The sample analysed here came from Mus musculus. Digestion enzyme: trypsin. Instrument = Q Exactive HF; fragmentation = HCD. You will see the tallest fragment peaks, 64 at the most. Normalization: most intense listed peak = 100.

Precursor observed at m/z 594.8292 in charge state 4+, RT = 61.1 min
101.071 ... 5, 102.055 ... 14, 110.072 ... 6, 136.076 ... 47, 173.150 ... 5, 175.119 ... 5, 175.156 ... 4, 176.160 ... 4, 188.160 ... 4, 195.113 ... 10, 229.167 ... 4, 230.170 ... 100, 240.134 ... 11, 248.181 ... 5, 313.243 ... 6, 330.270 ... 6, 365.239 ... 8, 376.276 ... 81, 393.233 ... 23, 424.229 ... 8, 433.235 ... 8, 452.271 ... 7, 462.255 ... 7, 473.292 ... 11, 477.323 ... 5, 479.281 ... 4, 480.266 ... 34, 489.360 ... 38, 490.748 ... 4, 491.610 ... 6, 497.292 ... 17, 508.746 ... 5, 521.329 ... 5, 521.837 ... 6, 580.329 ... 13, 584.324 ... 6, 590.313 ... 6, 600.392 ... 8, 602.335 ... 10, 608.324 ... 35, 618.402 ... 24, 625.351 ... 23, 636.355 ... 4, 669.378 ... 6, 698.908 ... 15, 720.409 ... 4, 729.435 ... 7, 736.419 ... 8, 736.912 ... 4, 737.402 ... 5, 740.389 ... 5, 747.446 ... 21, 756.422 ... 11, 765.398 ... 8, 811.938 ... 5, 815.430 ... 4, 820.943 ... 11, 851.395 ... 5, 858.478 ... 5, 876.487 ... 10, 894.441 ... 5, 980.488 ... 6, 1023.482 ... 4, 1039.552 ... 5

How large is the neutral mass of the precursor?
The expression (m/z − 1.00728) × 4 evaluates to 2375.288 Da.

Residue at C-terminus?
K (lysine).

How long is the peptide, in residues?
Residue count: 13.

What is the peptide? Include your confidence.
YSQK(+229.16)EDK(+229.16)YEEEIK(+229.16)
Conf.: secure

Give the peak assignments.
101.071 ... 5 immonium Q, 102.055 ... 14 immonium E, 110.072 ... 6 none, 136.076 ... 47 immonium Y, 173.150 ... 5 none, 175.119 ... 5 none, 175.156 ... 4 none, 176.160 ... 4 none, 188.160 ... 4 none, 195.113 ... 10 none, 229.167 ... 4 none, 230.170 ... 100 intact tag, 240.134 ... 11 none, 248.181 ... 5 none, 313.243 ... 6 none, 330.270 ... 6 none, 365.239 ... 8 none, 376.276 ... 81 y1, 393.233 ... 23 none, 424.229 ... 8 b5-H2O++, 433.235 ... 8 b5++, 452.271 ... 7 none, 462.255 ... 7 none, 473.292 ... 11 internal DK(+229.16), 477.323 ... 5 none, 479.281 ... 4 none, 480.266 ... 34 none, 489.360 ... 38 y2, 490.748 ... 4 b6++, 491.610 ... 6 none, 497.292 ... 17 none, 508.746 ... 5 none, 521.329 ... 5 internal K(+229.16)Y, 521.837 ... 6 none, 580.329 ... 13 none, 584.324 ... 6 internal K(+229.16)ED-H2O, 590.313 ... 6 none, 600.392 ... 8 y3-H2O, 602.335 ... 10 internal K(+229.16)ED, 608.324 ... 35 none, 618.402 ... 24 y3, 625.351 ... 23 none, 636.355 ... 4 internal DK(+229.16)Y, 669.378 ... 6 b7++, 698.908 ... 15 y7++, 720.409 ... 4 none, 729.435 ... 7 y4-H2O, 736.419 ... 8 b4, 736.912 ... 4 none, 737.402 ... 5 none, 740.389 ... 5 none, 747.446 ... 21 y4, 756.422 ... 11 y8++, 765.398 ... 8 internal EDK(+229.16)Y, 811.938 ... 5 y9-H2O++, 815.430 ... 4 b9++, 820.943 ... 11 y9++, 851.395 ... 5 none, 858.478 ... 5 y5-H2O, 876.487 ... 10 y5, 894.441 ... 5 none, 980.488 ... 6 b6, 1023.482 ... 4 none, 1039.552 ... 5 y6

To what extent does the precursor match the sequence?
+2.0 ppm, based on a calculated m/z of 594.8280.